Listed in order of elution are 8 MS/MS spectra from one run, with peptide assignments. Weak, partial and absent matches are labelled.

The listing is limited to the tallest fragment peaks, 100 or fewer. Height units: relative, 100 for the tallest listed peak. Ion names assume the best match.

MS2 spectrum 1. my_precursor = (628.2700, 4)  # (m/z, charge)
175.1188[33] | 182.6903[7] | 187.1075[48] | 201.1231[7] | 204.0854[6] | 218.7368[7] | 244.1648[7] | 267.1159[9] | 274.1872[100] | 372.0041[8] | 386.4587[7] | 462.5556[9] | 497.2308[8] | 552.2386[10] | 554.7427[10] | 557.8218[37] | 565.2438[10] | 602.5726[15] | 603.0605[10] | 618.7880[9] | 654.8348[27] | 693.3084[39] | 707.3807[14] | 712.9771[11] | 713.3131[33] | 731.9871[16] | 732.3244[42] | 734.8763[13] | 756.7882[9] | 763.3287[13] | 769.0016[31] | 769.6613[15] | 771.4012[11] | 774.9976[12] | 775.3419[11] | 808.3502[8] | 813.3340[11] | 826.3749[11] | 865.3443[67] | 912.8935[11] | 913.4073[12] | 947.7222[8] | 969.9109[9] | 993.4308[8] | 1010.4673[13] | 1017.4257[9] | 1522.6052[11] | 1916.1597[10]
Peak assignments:
mz,ion
175.1188,y1 +R
274.1872,y2 +V
693.3084,y6
865.3443,y8 +GD
993.4308,y9 +K
497.2308,y9++
554.7427,y10++ +D
756.7882,y13++ +EC[Carbamidomethyl]D
813.3340,y14++ +I
912.8935,y16++ +AK
713.3131,y19+++ +PSQ[Deamidated]
732.3244,y20+++ +G
775.3419,y21+++ +E
808.3502,y22+++ +V
187.1075,b2 +SV
Peptide candidates:
- SVEGPSQ[Deamidated]AKIEC[Carbamidomethyl]DDKGDGSC[Carbamidomethyl]DVR - 0.50
- SVEGPSQAKIEC[Carbamidomethyl]DDKGDGSC[Carbamidomethyl]DVR selected as M+1 - 0.40

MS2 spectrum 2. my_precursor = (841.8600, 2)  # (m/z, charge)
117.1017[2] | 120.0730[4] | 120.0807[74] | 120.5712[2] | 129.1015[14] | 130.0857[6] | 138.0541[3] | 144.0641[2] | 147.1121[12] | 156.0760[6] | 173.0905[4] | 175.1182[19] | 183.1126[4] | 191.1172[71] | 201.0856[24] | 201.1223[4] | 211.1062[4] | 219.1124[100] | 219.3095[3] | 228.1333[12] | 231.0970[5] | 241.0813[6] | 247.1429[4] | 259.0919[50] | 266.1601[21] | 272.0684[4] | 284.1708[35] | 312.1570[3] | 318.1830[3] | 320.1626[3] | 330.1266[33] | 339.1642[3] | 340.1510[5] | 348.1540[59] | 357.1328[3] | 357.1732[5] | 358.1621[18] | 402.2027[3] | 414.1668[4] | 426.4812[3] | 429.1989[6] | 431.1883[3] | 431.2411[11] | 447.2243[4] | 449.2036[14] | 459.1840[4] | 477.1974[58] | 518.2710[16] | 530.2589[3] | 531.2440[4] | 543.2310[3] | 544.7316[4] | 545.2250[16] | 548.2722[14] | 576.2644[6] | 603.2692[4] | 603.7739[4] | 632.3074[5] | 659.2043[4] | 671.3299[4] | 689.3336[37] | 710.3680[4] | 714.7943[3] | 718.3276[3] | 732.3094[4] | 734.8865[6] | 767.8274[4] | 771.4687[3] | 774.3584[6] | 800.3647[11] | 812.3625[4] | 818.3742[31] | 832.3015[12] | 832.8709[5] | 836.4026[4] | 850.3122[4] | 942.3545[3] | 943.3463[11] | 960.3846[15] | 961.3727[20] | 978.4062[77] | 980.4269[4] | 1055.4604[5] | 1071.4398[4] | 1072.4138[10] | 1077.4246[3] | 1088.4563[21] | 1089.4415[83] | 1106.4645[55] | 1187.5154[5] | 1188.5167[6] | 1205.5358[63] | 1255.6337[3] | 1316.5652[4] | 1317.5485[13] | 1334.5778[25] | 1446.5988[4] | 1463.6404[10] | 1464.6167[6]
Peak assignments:
mz,ion
147.1121,y1 +K
284.1708,y2 +H
431.2411,y3 +F
518.2710,y4 +S
632.3074,y5 +N
689.3336,y6 +G
818.3742,y7 +E
978.4062,y8 +C[Carbamidomethyl]
1106.4645,y9 +Q
1205.5358,y10 +V
603.2692,y10++
1334.5778,y11 +E
732.3094,y12++ +E
767.8274,y13++ +A
219.1124,b2 +FA
348.1540,b3 +E
477.1974,b4 +E
576.2644,b5 +V
129.1015,y1-H2O
130.0857,y1-NH3
266.1601,y2-H2O
671.3299,y6-H2O
800.3647,y7-H2O
961.3727,y8-NH3
1088.4563,y9-H2O
1089.4415,y9-NH3
544.7316,y9-H2O++
545.2250,y9-NH3++
1187.5154,y10-H2O
1188.5167,y10-NH3
1316.5652,y11-H2O
1317.5485,y11-NH3
1446.5988,y12-NH3
459.1840,b4-H2O
191.1172,a2
320.1626,a3
449.2036,a4
548.2722,a5
173.0905,int(AE-CO)
201.0856,int(AE)
228.1333,int(VQ)
231.0970,int(EE-CO)
241.0813,int(EE-H2O)
259.0919,int(EE)
330.1266,int(AEE)
339.1642,int(EVQ-H2O)
340.1510,int(EEV-H2O)
357.1732,int(EVQ)
358.1621,int(EEV)
429.1989,int(AEEV)
120.0807,F immonium
603.7739,y10++ isotope
Peptide candidates:
- FAEEVQC[Carbamidomethyl]EGNSFHK selected as M+1 - 0.90
PTMs: carbamidomethylation on C7 | Order not fixed by the main ion series: none

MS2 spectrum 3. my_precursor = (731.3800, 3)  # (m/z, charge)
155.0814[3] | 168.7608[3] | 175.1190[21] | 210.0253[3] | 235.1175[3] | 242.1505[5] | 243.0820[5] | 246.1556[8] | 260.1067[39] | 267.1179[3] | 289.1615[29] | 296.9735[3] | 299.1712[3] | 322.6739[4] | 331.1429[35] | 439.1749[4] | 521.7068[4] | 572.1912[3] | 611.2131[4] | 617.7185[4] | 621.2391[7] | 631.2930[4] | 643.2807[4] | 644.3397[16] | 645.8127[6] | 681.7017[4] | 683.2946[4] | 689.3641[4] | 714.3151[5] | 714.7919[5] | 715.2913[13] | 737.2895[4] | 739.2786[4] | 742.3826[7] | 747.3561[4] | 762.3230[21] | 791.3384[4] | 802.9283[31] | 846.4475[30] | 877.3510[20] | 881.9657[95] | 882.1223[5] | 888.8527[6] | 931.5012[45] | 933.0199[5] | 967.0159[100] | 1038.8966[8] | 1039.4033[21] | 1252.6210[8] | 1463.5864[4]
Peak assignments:
mz,ion
175.1190,y1 +R
289.1615,y2 +N
742.3826,y6
1252.6210,y12
802.9283,y15++ +PVR
846.4475,y16++ +S
881.9657,y17++ +A
931.5012,y18++ +V
967.0159,y19++ +A
260.1067,b2 +MQ
331.1429,b3 +A
243.0820,b2-NH3
242.1505,int(LQ)
299.1712,int(QAV)
Peptide candidates:
- MQAVASPVRPASPSAPLQDNR - 0.90
PTMs: none | Order not fixed by the main ion series: M1-Q2, P7-R9, P10-A15, P16-D19

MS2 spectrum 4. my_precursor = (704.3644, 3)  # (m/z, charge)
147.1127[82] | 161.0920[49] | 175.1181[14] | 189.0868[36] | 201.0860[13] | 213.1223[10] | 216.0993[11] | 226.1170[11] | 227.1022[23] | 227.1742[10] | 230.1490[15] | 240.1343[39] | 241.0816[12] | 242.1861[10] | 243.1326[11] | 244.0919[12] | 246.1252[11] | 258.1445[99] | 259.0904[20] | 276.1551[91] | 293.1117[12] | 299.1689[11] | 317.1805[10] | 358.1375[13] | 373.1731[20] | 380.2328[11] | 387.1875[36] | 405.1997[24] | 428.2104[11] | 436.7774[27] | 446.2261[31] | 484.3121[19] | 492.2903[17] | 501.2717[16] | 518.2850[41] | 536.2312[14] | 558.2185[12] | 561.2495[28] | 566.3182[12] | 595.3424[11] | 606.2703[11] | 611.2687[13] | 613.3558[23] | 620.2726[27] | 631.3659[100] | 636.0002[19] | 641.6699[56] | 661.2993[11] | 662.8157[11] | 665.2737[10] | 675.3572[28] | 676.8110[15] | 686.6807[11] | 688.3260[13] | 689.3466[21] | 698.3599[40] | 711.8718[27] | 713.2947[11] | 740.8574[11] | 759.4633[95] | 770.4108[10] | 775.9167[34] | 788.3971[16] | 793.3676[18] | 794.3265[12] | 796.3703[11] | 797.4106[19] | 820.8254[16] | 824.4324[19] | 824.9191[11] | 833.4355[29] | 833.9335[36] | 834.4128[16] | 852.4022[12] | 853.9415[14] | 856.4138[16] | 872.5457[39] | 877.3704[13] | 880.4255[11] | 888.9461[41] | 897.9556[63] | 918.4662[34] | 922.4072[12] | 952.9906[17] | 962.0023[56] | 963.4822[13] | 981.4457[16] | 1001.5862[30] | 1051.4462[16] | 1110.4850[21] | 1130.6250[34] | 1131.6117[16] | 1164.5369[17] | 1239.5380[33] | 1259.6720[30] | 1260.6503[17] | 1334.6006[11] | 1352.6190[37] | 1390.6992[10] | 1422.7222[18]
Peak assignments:
mz,ion
147.1127,y1 +K
276.1551,y2 +E
405.1997,y3 +E
518.2850,y4 +L
631.3659,y5 +L
759.4633,y6 +K
380.2328,y6++
872.5457,y7 +I
436.7774,y7++
1001.5862,y8 +E
1130.6250,y9 +E
1259.6720,y10 +E
1422.7222,y11 +Y
711.8718,y11++
775.9167,y12++ +K
833.4355,y13++ +D
897.9556,y14++ +E
962.0023,y15++ +K
641.6699,y15+++
189.0868,b2 +ST
317.1805,b3 +K
446.2261,b4 +E
561.2495,b5 +D
689.3466,b6 +K
852.4022,b7 +Y
981.4457,b8 +E
1110.4850,b9 +E
1239.5380,b10 +E
620.2726,b10++
1352.6190,b11 +I
676.8110,b11++
740.8574,b12++ +K
797.4106,b13++ +L
853.9415,b14++ +L
918.4662,b15++ +E
258.1445,y2-H2O
387.1875,y3-H2O
613.3558,y5-H2O
492.2903,y8-H2O++
824.4324,y13-H2O++
824.9191,y13-NH3++
888.9461,y14-H2O++
952.9906,y15-H2O++
299.1689,b3-H2O
428.2104,b4-H2O
834.4128,b7-H2O
611.2687,b10-H2O++
1334.6006,b11-H2O
788.3971,b13-H2O++
161.0920,a2
698.3599,p-H2O+++
227.1742,int(LL)
230.1490,int(TK)
241.0816,int(EE-H2O)
242.1861,int(IK)
243.1326,int(EI)
259.0904,int(EE)
293.1117,int(YE)
373.1731,int(KED)
484.3121,int(EIKL)
536.2312,int(EDKY)
833.9335,y13++ isotope
Peptide candidates:
- STKEDKYEEEIKLLEEK - 0.99
PTMs: none | Order not fixed by the main ion series: S1-T2

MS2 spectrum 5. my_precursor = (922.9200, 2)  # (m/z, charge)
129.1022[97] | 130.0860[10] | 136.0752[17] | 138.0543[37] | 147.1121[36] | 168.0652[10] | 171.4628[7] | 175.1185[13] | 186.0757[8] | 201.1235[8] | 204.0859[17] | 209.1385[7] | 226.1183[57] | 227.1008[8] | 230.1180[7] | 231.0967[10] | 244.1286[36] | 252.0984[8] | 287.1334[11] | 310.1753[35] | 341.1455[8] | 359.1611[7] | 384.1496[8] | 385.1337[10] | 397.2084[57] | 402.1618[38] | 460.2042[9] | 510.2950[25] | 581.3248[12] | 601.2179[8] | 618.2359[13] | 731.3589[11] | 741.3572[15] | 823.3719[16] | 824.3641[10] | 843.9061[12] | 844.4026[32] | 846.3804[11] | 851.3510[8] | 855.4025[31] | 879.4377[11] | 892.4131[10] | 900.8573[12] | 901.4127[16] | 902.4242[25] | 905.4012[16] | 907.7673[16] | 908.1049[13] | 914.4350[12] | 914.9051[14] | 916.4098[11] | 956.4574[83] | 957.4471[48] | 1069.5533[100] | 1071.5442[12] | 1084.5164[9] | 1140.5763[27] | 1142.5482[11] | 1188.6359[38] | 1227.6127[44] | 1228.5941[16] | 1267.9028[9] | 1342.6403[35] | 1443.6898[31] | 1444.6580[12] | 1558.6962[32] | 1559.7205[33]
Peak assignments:
mz,ion
147.1121,y1 +K
310.1753,y2 +Y
397.2084,y3 +S
510.2950,y4 +L
581.3248,y5 +A
741.3572,y6 +C[Carbamidomethyl]
855.4025,y7 +N
956.4574,y8 +T
1069.5533,y9 +I
1140.5763,y10 +A
1227.6127,y11 +S
1342.6403,y12 +D
1443.6898,y13 +T
1558.6962,y14 +D
843.9061,y15++ +K
287.1334,b2 +[Carbamyl]-DK
402.1618,b3 +D
618.2359,b5 +TD
129.1022,y1-H2O
130.0860,y1-NH3
384.1496,b3-H2O
385.1337,b3-NH3
601.2179,b5-NH3
201.1235,int(LS)
244.1286,int(KD)
460.2042,int(KDTD)
136.0752,Y immonium
Peptide candidates:
- [Carbamyl]-DKDTDSAITNC[Carbamidomethyl]ALSYK - 0.99
PTMs: carbamylation on the N-terminus and carbamidomethylation on C11 | Order not fixed by the main ion series: none

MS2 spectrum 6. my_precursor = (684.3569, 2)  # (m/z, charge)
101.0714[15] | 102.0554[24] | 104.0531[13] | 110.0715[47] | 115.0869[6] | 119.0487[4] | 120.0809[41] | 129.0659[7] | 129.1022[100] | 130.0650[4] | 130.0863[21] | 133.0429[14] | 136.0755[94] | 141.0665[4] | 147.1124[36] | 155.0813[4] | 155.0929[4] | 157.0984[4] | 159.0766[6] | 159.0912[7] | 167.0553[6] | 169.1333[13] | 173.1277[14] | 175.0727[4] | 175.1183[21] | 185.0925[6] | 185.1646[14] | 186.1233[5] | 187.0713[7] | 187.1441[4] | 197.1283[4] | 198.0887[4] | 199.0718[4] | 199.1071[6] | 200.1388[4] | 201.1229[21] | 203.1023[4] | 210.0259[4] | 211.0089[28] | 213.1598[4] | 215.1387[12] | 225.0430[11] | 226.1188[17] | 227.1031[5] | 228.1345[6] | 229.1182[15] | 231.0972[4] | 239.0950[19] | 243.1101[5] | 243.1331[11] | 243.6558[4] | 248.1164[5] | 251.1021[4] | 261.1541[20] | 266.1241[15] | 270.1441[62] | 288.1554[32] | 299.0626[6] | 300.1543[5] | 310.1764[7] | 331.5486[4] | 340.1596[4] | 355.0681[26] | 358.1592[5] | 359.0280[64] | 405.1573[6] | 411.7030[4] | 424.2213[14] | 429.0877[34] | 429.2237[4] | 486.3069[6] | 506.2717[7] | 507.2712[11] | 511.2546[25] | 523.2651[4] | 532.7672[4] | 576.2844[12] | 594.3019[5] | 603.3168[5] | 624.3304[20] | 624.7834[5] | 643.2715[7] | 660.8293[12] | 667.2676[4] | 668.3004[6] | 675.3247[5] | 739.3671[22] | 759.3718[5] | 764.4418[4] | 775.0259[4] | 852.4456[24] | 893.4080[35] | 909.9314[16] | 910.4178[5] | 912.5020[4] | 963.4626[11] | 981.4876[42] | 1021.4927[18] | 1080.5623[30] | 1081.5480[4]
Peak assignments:
mz,ion
147.1124,y1 +K
261.1541,y2 +N
424.2213,y3 +Y
511.2546,y4 +S
624.3304,y5 +L
739.3671,y6 +D
852.4456,y7 +L
981.4876,y8 +E
1080.5623,y9 +V
175.0727,b2 +SS
288.1554,b3 +L
129.1022,y1-H2O
130.0863,y1-NH3
963.4626,y8-H2O
270.1441,b3-H2O
358.1592,int(ELD)
102.0554,E immonium
136.0755,Y immonium
Peptide candidates:
- SSLVELDLSYNK - 0.99
PTMs: none | Order not fixed by the main ion series: none

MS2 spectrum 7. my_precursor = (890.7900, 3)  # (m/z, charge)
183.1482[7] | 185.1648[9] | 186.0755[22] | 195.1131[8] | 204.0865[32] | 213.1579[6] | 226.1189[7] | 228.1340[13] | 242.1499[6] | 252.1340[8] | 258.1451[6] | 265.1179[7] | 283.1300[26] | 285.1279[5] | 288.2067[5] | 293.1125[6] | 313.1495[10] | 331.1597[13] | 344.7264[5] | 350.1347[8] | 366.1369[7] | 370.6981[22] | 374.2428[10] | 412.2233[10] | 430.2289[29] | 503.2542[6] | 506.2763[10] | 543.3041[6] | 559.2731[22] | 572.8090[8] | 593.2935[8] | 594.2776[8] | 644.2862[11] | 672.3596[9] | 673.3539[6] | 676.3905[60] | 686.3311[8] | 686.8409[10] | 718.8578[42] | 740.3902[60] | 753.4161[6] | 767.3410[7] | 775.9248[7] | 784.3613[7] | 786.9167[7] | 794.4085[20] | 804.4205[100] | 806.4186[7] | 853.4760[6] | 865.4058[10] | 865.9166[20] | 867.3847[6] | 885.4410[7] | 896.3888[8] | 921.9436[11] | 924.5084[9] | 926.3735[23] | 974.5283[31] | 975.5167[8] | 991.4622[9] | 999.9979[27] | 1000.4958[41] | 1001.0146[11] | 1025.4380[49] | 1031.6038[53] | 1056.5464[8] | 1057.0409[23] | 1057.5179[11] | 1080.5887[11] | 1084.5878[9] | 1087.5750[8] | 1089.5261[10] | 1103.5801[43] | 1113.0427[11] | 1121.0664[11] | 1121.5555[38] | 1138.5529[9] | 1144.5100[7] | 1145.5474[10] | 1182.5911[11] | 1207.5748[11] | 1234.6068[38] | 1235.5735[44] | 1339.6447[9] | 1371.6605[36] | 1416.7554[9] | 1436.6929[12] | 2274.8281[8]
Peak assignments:
mz,ion
288.2067,y2 +IR
804.4205,y8
974.5283,y10 +GL
1103.5801,y11 +E
1234.6068,y12 +M
1371.6605,y13 +H
686.3311,y13++
865.4058,y17++
921.9436,y18++ +I
999.9979,y20++ +GV
1056.5464,y21++ +L
1121.0664,y22++ +E
331.1597,b3 +SDK
430.2289,b4 +V
559.2731,b5 +E
672.3596,b6 +L
313.1495,b3-H2O
412.2233,b4-H2O
924.5084,b9-NH3
1182.5911,b12-H2O
1089.5261,b22-NH3++
1000.4958,y20++ isotope
Peptide candidates:
- SDKVELGVIGDSVHMEGLPGSSTSIR - 0.90
PTMs: none | Order not fixed by the main ion series: S1-K3, G7-V8, G10-V13, G17-L18, P19-S24, I25-R26

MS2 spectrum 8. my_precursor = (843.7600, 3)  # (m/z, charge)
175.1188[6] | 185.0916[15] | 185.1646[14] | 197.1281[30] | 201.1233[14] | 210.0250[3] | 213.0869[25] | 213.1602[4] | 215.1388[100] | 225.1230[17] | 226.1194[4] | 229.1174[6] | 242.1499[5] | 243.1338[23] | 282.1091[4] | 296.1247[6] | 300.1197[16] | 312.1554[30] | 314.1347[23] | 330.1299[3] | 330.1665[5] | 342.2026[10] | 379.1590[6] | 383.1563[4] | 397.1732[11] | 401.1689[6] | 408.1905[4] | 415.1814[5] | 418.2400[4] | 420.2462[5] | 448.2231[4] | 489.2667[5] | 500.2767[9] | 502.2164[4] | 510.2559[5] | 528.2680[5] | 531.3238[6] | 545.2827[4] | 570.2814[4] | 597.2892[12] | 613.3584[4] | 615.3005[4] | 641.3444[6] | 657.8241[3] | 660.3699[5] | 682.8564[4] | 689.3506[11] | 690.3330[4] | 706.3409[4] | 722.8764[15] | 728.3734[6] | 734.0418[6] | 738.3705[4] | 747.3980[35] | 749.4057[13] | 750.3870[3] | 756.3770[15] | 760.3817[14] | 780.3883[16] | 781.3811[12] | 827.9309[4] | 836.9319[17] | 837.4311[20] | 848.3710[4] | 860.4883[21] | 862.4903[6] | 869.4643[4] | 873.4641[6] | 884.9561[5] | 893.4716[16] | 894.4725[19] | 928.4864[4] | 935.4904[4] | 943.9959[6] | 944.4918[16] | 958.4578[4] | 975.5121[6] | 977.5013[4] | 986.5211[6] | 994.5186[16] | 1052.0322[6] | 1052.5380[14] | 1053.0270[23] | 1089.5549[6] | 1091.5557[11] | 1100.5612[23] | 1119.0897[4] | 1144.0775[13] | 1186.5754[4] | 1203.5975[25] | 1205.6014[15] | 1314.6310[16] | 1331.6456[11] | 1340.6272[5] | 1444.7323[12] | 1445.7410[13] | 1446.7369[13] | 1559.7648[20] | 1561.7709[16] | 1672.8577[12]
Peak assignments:
mz,ion
418.2400,y3 +RKD
531.3238,y4 +L
660.3699,y5 +E
747.3980,y6 +S
860.4883,y7 +I
975.5121,y8 +D
1089.5549,y9 +N
545.2827,y9++
1203.5975,y10 +N
1331.6456,y11 +Q
1444.7323,y12 +L
722.8764,y12++
1559.7648,y13 +D
780.3883,y13++
1672.8577,y14 +L
836.9319,y14++
893.4716,y15++ +L
943.9959,y16++ +T
994.5186,y17++ +T
1052.0322,y18++ +D
1100.5612,y19++ +P
734.0418,y19+++
1144.0775,y20++ +S
243.1338,b2 +EI
330.1665,b3 +S
1186.5754,y10-NH3
1314.6310,y11-NH3
657.8241,y11-NH3++
827.9309,y14-H2O++
884.9561,y15-NH3++
935.4904,y16-NH3++
1091.5557,y19-H2O++
225.1230,b2-H2O
312.1554,b3-H2O
215.1388,a2
185.0916,int(SP)
201.1233,int(IS)
213.0869,int(PD)
229.1174,int(LD)
242.1499,int(LQ)
282.1091,int(SPD-H2O)
296.1247,int(PDT-H2O)
300.1197,int(SPD)
314.1347,int(PDT)
342.2026,int(LLD)
401.1689,int(SPDT)
415.1814,int(PDTT)
528.2680,int(PDTTL)
837.4311,y14++ isotope
1052.5380,y18++ isotope
1445.7410,y12 isotope
1446.7369,y12 2nd isotope
Peptide candidates:
- EISPDTTLLDLQNNDISELRKD - 0.99
PTMs: none | Order not fixed by the main ion series: E1-I2, R20-D22

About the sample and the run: Sample organism: Homo sapiens. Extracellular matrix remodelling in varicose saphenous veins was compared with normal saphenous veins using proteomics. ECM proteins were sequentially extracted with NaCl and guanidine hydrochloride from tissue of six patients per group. Recorded for this sample: material: saphenous vein tissue; clinical group: normal saphenous vein; extract: 4 M guanidine hydrochloride extract. Fragmentation type: HCD.